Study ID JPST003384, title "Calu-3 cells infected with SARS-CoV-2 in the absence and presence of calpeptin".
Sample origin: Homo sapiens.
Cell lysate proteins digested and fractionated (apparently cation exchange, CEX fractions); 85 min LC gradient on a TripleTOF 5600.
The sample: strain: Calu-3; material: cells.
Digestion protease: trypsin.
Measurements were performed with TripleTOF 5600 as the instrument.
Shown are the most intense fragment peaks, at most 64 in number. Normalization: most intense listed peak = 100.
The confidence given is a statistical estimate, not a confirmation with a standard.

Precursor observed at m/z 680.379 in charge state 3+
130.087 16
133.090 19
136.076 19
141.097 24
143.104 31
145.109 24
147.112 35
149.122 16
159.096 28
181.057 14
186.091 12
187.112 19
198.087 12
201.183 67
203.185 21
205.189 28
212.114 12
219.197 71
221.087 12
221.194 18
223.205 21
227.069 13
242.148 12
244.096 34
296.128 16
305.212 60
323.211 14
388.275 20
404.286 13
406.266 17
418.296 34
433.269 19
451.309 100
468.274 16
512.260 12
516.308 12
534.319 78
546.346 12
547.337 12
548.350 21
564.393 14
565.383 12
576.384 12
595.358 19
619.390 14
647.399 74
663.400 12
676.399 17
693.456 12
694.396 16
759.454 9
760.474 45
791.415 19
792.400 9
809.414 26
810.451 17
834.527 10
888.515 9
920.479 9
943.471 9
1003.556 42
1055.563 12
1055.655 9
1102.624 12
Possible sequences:
1. (itraq8)-TQLLQDVQDENK(itraq8), very high
PTMs: an iTRAQ 8-plex tag on the N-terminus and an iTRAQ 8-plex tag on K12
Formula: C73[13C]14H147N23[15N]2O30
Explained intensity: 33%
Bond coverage: 9 of 11
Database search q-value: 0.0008
Protein: Kinectin (KTN1, Q86UP2)
Protein positions: 960-971
Organism: Homo sapiens
Assigned peaks: b_1 (406.266) | y_1 (451.309) | b_2-18 (516.308) | b_2 (534.319) | a_3 (619.390) | b_3 (647.399) | y_3-18 (676.399) | y_3 (694.396) | b_4 (760.474) | y_4-18 (791.415) | y_4-17 (792.400) | y_4 (809.414) | y_5-17 (920.479) | b_6 (1003.556) | b_7 (1102.624)